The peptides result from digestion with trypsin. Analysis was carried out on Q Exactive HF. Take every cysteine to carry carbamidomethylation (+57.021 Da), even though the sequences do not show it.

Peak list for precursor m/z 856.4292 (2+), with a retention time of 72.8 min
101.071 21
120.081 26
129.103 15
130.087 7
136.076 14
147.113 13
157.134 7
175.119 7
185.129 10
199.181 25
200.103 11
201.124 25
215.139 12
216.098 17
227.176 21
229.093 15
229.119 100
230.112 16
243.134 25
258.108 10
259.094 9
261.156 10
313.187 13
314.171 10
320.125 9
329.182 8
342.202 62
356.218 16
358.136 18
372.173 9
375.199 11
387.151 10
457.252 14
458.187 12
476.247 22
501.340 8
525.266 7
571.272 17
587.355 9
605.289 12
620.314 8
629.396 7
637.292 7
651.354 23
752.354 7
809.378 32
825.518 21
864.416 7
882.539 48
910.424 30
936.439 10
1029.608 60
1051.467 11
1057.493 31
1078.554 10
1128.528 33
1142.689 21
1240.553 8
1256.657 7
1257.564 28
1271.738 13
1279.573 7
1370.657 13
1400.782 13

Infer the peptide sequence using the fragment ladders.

Precursor neutral mass is 1710.844 Da (m/z 856.4292, charge state 2+).

y ladder as read from the C-terminus, with water plus a proton (19.018) as the base:
y1 147.113: +128.095 = K
y2 261.156: +114.043 = N
y3 375.199: +114.043 = N
y4 476.247: +101.048 = T
y5 605.289: +129.042 = E
y6 752.354: +147.065 = F
y7 809.378: +57.024 = G
y8 910.424: +101.046 = T
y9 1057.493: +147.069 = F
y10 1128.528: +71.035 = A
y11 1257.564: +129.036 = E
y12 1370.657: +113.093 = L/I
From the last y ion up to MH+: 341.19 = a stretch of undetermined residues

Start at 1.007 (a proton) and follow the b series from the N-terminus:
b2 229.119: +228.112 = a gap (could be D + L/I, or E + V, or M + P, in either order)
b3 342.202: +113.083 = L/I

The steps fix {228.112}LLEAFTGFETNNK, where a mass stands for residues that they leave open. L = Leu or Ile.

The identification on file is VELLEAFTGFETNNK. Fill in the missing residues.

228.112 = VE (calculated 228.111)
The peptide's calculated mass is 1710.846 Da.

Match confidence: almost certain, 99%
Fragment ions:
120.081: imm. F
129.103: y(1)-18
130.087: y(1)-17
147.113: y(1)
199.181: int. LL-28
201.124: a(2)
215.139: int. EL-28
216.098: int. TN
227.176: int. LL
229.093: int. NN
229.119: b(2)
243.134: int. EL
261.156: y(2)
314.171: int. LEA
342.202: b(3)
356.218: int. ELL
375.199: y(3)
476.247: y(4)
605.289: y(5)
752.354: y(6)
809.378: y(7)
910.424: y(8)
1057.493: y(9)
1128.528: y(10)
1240.553: y(11)-17
1257.564: y(11)
1370.657: y(12)